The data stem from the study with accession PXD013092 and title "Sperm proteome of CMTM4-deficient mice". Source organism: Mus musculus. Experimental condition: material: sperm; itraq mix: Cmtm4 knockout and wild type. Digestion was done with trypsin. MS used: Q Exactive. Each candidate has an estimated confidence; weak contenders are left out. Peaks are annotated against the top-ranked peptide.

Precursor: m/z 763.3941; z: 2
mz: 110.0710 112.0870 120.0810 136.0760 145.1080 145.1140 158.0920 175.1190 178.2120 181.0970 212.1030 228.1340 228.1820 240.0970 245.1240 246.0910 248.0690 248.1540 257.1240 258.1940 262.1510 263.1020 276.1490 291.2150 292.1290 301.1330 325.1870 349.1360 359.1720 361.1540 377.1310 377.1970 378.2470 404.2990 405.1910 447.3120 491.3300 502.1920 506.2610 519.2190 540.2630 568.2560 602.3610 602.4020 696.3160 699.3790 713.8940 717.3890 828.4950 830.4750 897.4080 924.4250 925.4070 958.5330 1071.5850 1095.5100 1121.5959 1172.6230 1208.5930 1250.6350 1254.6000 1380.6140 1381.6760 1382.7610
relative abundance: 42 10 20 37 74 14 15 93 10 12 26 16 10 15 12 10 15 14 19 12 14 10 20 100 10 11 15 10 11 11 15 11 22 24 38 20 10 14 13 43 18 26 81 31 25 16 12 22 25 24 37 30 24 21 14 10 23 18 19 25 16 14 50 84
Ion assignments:
- 175.1190: y1 +R
- 262.1510: y2 +S
- 602.3610: y5 +VQI
- 717.3890: y6 +D
- 830.4750: y7 +I
- 958.5330: y8 +Q
- 1121.5959: y9 +Y
- 1250.6350: y10 +E
- 276.1490: b1 +(+144.10)-M
- 405.1910: b2 +E
- 568.2560: b3 +Y
- 696.3160: b4 +Q
- 924.4250: b6 +ID
- 158.0920: y1-NH3
- 245.1240: y2-NH3
- 699.3790: y6-H2O
- 248.1540: a1
- 377.1970: a2
- 540.2630: a3
- 112.0870: immonium R-NH3
- 136.0760: immonium Y
- 145.1080: whole tag
Sequence: (+144.10)-MEYQIDVQISR - 0.99
Modified residues: an iTRAQ 4-plex tag on the N-terminus | Elemental formula: C63[13C]3H108N17[15N]O21S | Precursor error: +0.5 ppm | Matched intensity: 41% | Backbone bonds with an ion: 8 of 10 | Species: Mus musculus